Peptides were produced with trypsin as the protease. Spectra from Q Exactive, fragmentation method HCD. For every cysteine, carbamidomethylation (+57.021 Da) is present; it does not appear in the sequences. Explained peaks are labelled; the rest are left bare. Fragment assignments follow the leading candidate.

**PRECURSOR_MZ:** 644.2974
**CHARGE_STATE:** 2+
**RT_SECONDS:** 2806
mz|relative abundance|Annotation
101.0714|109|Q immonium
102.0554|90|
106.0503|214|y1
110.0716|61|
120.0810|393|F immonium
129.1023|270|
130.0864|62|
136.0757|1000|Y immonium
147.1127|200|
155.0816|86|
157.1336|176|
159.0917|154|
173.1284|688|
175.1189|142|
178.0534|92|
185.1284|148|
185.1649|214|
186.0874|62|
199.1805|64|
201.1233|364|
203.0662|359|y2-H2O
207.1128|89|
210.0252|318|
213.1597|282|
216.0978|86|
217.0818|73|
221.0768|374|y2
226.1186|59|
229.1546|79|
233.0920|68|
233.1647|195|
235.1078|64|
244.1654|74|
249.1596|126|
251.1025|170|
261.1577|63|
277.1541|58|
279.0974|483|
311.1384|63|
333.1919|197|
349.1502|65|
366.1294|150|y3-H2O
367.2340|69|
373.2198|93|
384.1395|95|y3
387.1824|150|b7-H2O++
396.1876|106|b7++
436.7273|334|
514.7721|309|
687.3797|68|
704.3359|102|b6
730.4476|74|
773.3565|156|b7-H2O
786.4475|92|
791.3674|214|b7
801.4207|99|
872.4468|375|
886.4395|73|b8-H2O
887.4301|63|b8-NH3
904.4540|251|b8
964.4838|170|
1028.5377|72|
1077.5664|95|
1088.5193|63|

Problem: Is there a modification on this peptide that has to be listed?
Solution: Nope.

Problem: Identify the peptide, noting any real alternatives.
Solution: KADNFQSIYDS - 99%

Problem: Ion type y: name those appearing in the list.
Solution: y1, y2 and y3.